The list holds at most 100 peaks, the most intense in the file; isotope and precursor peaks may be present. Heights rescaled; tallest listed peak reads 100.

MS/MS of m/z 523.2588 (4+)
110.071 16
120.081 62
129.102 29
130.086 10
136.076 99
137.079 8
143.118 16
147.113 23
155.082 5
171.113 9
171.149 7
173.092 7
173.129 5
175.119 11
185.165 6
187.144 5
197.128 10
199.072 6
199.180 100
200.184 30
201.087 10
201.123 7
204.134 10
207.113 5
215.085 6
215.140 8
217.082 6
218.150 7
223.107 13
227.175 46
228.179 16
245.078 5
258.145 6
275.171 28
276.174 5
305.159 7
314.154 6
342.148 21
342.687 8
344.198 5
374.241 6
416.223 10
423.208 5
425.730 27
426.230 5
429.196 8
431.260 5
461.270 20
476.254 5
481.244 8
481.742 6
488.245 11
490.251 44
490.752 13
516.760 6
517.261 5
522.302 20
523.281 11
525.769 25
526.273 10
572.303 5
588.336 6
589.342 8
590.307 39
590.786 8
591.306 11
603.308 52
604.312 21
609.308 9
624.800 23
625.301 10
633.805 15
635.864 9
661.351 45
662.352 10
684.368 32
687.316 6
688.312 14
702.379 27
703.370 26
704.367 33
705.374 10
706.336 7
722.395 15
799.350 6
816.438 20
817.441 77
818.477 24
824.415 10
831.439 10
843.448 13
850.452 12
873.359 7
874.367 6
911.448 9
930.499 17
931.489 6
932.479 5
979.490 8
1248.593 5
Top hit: ERHVSIQEAESYAESVGAK - 0.99
Mods: none
Elemental formula: C88H140N26O33
Monoisotopic mass: 2089.0076 Da
Error: -0.7 ppm
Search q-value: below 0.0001
Order taken from the database: E1-H3, V4-S5, A13-E14
Ions assigned: 136.076 -> Y immonium; 661.351 -> y7; 490.251 -> b8++; 129.102 -> y1-H2O; 275.171 -> y3; 425.730 -> b7++; 525.769 -> b9++; 147.113 -> y1; 624.800 -> b11-H2O++; 461.270 -> y5; 110.071 -> H immonium; 633.805 -> b11++; 722.395 -> b6; 490.752 -> b8++ isotope; 850.452 -> b7; 625.301 -> b11-H2O++ isotope; 662.352 -> y7 isotope; 526.273 -> b9++ isotope; 824.415 -> y8; 130.086 -> y1-NH3; 609.308 -> b5; 911.448 -> y9; 481.244 -> b8-H2O++; 979.490 -> b8; 137.079 -> Y immonium isotope; 305.159 -> b5++; 706.336 -> b12-H2O++; 201.123 -> y2-NH3; 218.150 -> y2; 516.760 -> b9-H2O++; 374.241 -> y4; 481.742 -> b8-H2O++ isotope; 258.145 -> y3-NH3; 276.174 -> y3 isotope; 1248.593 -> b11-H2O; 572.303 -> y6-H2O; 517.261 -> b9-H2O++ isotope; 426.230 -> b7++ isotope; 423.208 -> b3

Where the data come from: Organisms in this study: Homo sapiens and Mus musculus. Experimental condition: strain: C57BL/6; material: cerebellum; genotype: Sacs knockout; extract: whole tissue lysate (8 M urea); method: Orbitrap Exploris 480. Proteins were digested with trypsin. Fragmentation method: HCD.